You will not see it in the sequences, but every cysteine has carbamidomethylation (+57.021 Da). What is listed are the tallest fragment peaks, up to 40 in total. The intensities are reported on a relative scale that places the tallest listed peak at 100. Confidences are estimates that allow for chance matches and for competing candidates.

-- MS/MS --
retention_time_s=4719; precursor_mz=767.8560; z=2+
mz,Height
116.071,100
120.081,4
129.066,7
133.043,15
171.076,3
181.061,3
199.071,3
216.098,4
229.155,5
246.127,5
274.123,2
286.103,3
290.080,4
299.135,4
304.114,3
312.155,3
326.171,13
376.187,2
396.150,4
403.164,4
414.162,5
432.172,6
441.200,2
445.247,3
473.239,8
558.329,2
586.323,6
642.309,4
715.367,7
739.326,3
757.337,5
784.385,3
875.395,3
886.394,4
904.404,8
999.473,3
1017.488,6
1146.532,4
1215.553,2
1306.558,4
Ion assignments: 116.071 is y1 +P, 229.155 is y2 +I, 129.066 is b2 +GA, 216.098 is b3 +S, 432.172 is b5 +TD, 642.309 is b7 +PL, 757.337 is b8 +D, 904.404 is b9 +F, 1017.488 is b10 +I, 1146.532 is b11 +E, 1306.558 is b12 +C, 875.395 is y7-H2O, 299.135 is b4-H2O, 414.162 is b5-H2O, 739.326 is b8-H2O, 886.394 is b9-H2O, 999.473 is b10-H2O, 246.127 is int CI-CO, 274.123 is int CI, 286.103 is int STD-H2O, 290.080 is int EC, 304.114 is int STD, 326.171 is int DPL, 376.187 is int LDF, 403.164 is int IEC, 441.200 is int DPLD, 473.239 is int PLDF, 586.323 is int PLDFI, 715.367 is int PLDFIE, 120.081 is imm F, 133.043 is imm C(cam)
Hits:
1. GASTDPLDFIECIP, very high, 99%
Intensity explained: 90% | Bond coverage: 10 of 13 | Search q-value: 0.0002 | Species: Caulobacter vibrioides | Specificity: one end was not made by the enzyme | Order not fixed by the main ion series: G1-A2, T4-D5, P6-L7

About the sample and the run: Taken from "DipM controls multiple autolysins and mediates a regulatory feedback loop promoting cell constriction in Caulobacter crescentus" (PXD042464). The analysed material came from Caulobacter vibrioides. Sample details: strain: NA1000 derivative; material: cells; extract: anti-FLAG co-immunoprecipitation after formaldehyde crosslinking. Cleavage enzyme: trypsin. The measurements used Q Exactive Plus as the mass spectrometer and HCD for fragmentation.